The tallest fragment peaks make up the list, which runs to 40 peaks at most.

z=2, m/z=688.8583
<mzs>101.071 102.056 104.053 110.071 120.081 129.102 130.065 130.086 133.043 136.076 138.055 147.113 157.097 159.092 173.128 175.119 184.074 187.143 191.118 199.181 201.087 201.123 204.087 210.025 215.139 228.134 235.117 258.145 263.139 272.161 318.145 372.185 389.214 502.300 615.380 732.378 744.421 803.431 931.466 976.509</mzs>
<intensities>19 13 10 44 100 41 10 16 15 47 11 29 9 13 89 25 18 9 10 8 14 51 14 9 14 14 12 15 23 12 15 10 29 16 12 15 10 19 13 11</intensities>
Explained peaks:
147.113 → y1
389.214 → y3
502.300 → y4
615.380 → y5
744.421 → y6
976.509 → y8
201.123 → b2
272.161 → b3
129.102 → y1-H2O
130.086 → y1-NH3
258.145 → y2-NH3
372.185 → y3-NH3
173.128 → a2
101.071 → imm. Q
102.056 → imm. E
104.053 → imm. M
Match: SLAETMELLNQK, 99%
Theoretical neutral mass: 1375.7017 Da | Share of listed intensity explained: 44% | Backbone bonds with an ion: 8 of 11 | Observed mass: 1375.702 Da | Order taken from the database: S1-L2, T5-M6, N10-Q11

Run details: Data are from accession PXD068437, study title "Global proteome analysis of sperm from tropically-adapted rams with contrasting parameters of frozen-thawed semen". Sample organism: Ovis aries. Experimental condition: strain: hair sheep. Protease used: trypsin. Spectrometer: Q Exactive Plus.